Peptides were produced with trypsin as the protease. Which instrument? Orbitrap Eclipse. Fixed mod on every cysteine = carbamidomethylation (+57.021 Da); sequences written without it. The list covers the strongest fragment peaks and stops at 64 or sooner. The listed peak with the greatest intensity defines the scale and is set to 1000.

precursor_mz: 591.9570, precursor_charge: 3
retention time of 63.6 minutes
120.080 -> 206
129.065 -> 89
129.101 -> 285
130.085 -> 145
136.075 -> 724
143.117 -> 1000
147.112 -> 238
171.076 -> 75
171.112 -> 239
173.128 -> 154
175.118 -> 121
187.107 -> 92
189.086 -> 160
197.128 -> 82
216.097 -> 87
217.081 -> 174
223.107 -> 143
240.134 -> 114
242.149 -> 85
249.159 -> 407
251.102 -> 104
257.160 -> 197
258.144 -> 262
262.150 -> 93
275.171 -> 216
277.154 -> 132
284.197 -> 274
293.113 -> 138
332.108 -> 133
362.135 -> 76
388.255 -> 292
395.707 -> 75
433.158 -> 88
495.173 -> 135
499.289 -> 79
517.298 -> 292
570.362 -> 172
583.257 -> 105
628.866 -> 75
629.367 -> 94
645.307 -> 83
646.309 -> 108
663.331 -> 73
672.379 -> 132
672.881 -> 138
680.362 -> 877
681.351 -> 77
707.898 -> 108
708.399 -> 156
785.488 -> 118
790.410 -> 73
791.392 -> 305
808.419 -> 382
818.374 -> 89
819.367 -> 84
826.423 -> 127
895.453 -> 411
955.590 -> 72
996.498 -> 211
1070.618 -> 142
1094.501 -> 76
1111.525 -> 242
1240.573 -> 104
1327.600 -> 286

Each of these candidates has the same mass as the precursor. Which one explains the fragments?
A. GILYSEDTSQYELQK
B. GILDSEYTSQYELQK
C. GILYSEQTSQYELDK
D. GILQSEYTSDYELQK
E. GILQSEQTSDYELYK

A
A count of matched b and y ions gives 15 for A, 11 for B, 8 for C, 10 for D and 4 for E.

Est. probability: 99%
Peaks accounted for: 129.101: y_1-H2O | 130.085: y_1-NH3 | 136.075: imm(Y) | 143.117: a_2 | 147.112: y_1 | 171.076: internal TS-H2O | 171.112: b_2 | 189.086: internal TS | 216.097: internal SQ | 217.081: internal SE | 223.107: internal YS-CO | 242.149: internal LQ | 249.159: internal LY-CO | 251.102: internal YS | 257.160: y_2-H2O | 258.144: y_2-NH3 | 275.171: y_2 | 277.154: internal LY | 284.197: b_3 | 293.113: internal YE | 332.108: internal SED | 388.255: y_3 | 395.707: y_6-H2O++ | 433.158: internal SEDT | 495.173: internal YSED | 499.289: y_4-H2O | 517.298: y_4 | 663.331: b_6 | 680.362: y_5 | 790.410: y_6-H2O | 791.392: y_6-NH3 | 808.419: y_6 | 895.453: y_7 | 996.498: y_8 | 1094.501: b_10 | 1111.525: y_9 | 1240.573: y_10 | 1327.600: y_11